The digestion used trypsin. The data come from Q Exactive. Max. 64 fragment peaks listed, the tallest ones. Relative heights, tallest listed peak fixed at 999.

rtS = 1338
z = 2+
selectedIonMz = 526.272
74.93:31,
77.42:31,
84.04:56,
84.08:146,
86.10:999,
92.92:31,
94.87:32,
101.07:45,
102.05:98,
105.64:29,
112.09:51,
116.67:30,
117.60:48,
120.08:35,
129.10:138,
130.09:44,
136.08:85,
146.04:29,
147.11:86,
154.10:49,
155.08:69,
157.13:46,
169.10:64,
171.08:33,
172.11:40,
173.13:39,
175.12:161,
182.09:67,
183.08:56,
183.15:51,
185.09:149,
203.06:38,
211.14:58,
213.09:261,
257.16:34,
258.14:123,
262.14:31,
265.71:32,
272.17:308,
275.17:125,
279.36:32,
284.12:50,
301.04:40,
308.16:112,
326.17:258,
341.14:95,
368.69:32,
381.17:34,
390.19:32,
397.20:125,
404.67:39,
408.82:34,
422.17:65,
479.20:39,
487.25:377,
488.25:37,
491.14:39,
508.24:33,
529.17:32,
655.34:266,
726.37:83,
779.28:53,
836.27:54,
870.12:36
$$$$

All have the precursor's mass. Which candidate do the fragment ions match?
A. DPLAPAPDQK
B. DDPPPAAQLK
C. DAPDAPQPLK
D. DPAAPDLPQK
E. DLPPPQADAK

A
b and y ions matched to peaks: 9 for A, 1 for B, 2 for C, 4 for D and 3 for E.

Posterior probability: 99%
Interpreted peaks:
- 84.04: Q-NH3 immonium
- 84.08: K-NH3 immonium
- 86.10: L/I immonium
- 101.07: Q immonium
- 129.10: y1-H2O+
- 130.09: y1-NH3+
- 147.11: y1+
- 169.10: internal AP
- 183.15: internal PL-CO
- 185.09: a2+
- 211.14: internal PL
- 213.09: b2+
- 257.16: y2-H2O+
- 258.14: y2-NH3+
- 275.17: y2+
- 284.12: internal APD
- 308.16: b3-H2O+
- 326.17: b3+
- 341.14: internal PDQ
- 381.17: internal PAPD
- 390.19: y3+
- 397.20: b4+
- 487.25: y4+
- 655.34: y6+
- 726.37: y7+